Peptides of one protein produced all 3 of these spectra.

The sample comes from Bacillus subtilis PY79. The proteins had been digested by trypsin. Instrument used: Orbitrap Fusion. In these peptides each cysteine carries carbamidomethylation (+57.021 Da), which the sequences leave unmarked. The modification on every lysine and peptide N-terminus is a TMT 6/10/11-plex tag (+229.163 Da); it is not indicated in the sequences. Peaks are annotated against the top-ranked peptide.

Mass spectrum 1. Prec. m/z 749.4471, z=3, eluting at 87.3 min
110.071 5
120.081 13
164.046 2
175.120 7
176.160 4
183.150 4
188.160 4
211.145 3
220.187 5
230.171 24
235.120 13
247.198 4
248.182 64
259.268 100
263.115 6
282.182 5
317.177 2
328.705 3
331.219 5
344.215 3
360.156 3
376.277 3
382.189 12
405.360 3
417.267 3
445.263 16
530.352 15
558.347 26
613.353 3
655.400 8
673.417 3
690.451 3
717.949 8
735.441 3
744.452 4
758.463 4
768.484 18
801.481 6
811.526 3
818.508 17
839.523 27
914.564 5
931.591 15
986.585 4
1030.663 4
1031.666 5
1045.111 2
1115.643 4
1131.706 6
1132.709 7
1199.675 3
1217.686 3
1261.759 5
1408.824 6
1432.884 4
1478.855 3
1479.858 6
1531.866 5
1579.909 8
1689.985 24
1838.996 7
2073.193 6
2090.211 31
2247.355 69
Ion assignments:
175.120: y1
690.451: y4
818.508: y6
931.591: y7
1030.663: y8
1131.706: y9
1478.855: y12
331.219: b1
445.263: b2
558.347: b3
655.400: b4
768.484: b5
839.523: b6
986.585: b7
1115.643: b8
673.417: y4-NH3
801.481: y6-NH3
914.564: y7-NH3
417.267: a2
530.352: a3
811.526: a6
282.182: PLA internal
120.081: imm(F)
230.171: tag ion
1031.666: y8 isotope
1132.709: y9 isotope
Peptide matches: {"TNLPLAFETVIGAGTKR": "99%"}

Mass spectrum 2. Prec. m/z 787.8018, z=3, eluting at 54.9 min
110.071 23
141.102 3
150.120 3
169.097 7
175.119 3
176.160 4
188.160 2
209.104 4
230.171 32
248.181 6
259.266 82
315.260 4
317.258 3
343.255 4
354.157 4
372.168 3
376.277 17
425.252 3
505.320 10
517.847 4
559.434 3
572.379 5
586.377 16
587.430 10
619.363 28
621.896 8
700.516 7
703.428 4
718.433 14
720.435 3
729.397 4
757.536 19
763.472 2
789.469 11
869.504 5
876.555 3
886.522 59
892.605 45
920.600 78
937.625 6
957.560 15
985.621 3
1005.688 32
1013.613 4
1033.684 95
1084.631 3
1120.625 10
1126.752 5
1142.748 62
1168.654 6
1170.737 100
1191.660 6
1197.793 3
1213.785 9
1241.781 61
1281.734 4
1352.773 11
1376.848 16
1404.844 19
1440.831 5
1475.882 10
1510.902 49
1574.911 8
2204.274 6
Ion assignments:
376.277: y1
505.320: y2
619.363: y3
718.433: y4
789.469: y5
886.522: y6
957.560: y7
1120.625: y8
1191.660: y9
587.430: b1
700.516: b2
757.536: b3
920.600: b4
1033.684: b5
1170.737: b6
1241.781: b7
1404.844: b8
1475.882: b9
869.504: y6-NH3
559.434: a1
892.605: a4
1005.688: a5
1142.748: a6
1213.785: a7
1376.848: a8
141.102: AP-CO internal
169.097: AP internal
209.104: HA internal
372.168: HAY internal
110.071: imm(H)
230.171: tag ion
Peptide matches: {"KIGYLHAYAPAVNEK": "99%"}

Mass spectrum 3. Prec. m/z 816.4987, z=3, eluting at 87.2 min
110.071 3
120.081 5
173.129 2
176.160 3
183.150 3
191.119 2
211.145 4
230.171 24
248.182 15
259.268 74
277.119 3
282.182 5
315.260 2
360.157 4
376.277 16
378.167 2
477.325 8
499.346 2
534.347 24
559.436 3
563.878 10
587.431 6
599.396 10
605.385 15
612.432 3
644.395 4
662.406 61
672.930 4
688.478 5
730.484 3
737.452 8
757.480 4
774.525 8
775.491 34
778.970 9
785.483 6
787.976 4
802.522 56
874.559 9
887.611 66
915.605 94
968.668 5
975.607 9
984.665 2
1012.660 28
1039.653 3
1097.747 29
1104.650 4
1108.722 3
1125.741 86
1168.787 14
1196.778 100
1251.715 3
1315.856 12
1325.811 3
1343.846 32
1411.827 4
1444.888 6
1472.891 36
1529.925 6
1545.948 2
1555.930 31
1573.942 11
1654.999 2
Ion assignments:
376.277: y1
477.325: y2
534.347: y3
605.385: y4
662.406: y5
775.491: y6
874.559: y7
975.607: y8
1104.650: y9
1251.715: y10
587.431: b1
688.478: b2
802.522: b3
915.605: b4
1012.660: b5
1125.741: b6
1196.778: b7
1343.846: b8
1472.891: b9
1573.942: b10
644.395: y5-H2O
757.480: y6-H2O
1108.722: b6-NH3
1555.930: b10-H2O
1654.999: b11-H2O
559.436: a1
774.525: a3
887.611: a4
984.665: a5
1097.747: a6
1168.787: a7
1315.856: a8
1545.948: a10
183.150: LP-CO internal
211.145: LP internal
277.119: FE internal
282.182: PLA internal
360.157: FET-H2O internal
378.167: FET internal
120.081: imm(F)
230.171: tag ion
Peptide matches: {"KTNLPLAFETVIGAGTK": "99%"}

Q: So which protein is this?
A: Uncharacterized protein YfkD (yfkD, O34579).

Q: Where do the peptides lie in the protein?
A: KTNLPLAFETVIGAGTK (173-189), TNLPLAFETVIGAGTKR (174-190), KIGYLHAYAPAVNEK (200-214).

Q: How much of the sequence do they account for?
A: Together they cover 33 out of 264 residues (12%).